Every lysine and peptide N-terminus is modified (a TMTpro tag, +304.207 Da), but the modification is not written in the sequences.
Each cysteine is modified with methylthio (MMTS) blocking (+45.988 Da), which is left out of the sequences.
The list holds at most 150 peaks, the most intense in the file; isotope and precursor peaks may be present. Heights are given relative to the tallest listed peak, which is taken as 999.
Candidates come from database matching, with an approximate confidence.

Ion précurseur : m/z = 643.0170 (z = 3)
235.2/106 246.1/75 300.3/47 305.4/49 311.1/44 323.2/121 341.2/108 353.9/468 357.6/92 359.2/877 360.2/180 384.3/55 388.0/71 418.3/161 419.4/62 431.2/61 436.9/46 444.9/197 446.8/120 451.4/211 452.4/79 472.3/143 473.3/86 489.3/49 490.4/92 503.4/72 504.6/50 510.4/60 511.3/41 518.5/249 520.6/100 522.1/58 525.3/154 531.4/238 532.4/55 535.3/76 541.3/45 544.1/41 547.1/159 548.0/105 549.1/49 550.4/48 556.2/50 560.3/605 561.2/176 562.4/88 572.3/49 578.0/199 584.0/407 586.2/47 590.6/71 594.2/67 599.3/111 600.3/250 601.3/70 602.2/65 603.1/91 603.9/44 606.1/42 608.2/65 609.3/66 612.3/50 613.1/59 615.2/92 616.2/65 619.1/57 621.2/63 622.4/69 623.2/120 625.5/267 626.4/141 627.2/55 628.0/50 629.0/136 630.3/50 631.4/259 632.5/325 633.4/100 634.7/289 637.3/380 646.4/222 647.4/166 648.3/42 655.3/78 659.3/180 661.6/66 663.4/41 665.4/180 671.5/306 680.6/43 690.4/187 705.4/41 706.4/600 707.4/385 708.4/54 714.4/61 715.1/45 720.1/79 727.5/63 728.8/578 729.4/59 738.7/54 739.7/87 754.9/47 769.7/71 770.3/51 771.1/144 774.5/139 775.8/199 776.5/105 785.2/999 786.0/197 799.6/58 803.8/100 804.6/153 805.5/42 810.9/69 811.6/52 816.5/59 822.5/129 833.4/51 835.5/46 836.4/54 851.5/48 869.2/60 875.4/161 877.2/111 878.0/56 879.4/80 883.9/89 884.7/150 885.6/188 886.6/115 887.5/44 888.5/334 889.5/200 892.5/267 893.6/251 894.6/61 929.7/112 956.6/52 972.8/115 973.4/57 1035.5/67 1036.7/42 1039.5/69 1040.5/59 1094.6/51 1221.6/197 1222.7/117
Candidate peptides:
* ILDQNFGEPHIPSR [secure]
PTMs: only the fixed ones
Precursor error: +0.4 ppm
Matched intensity: 38%
Bonds covered: 12 of 13
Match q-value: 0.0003
Protein: Phosphatase and actin regulator 4 (PHACTR4, Q8IZ21)
Position in protein: 398-411
Organism: Homo sapiens
Observed mass: 1926.029 Da
Order not shown by the fragments: I1-L2
Annotated peaks: 341.2 is y3-H2O+; 353.9 is y6++; 359.2 is y3+; 360.2 is y3+ isotope; 418.3 is b1+ or y7++; 446.8 is y8++; 472.3 is y4+; 531.4 is b2+; 532.4 is b2+ isotope; 547.1 is b7++; 609.3 is y5+; 632.5 is y11-H2O++; 637.3 is p-H2O+++; 646.4 is b3+; 706.4 is y6+; 728.8 is b10++; 774.5 is b4+; 785.2 is b11++; 833.4 is b12++; 835.5 is y7+; 875.4 is y8-NH3+; 877.2 is b13++; 888.5 is b5+; 889.5 is b5+ isotope; 892.5 is y8+; 1035.5 is b6+; 1036.7 is b6+ isotope; 1039.5 is y9+; 1221.6 is b8+; 1222.7 is b8+ isotope

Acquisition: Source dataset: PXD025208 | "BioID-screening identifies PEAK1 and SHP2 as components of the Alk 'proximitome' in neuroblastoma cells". This sample is of Homo sapiens origin. Sample conditions: strain: neuroblastoma cell line expressing inducible ALK-BirA*; material: cells; extract: streptavidin pull-down of biotinylated proteins. Peptides were generated by digestion with trypsin. The instrument was Orbitrap Fusion Lumos, and the fragmentation method was CID. Fragment masses are of low resolution, good to about 0.5 m/z.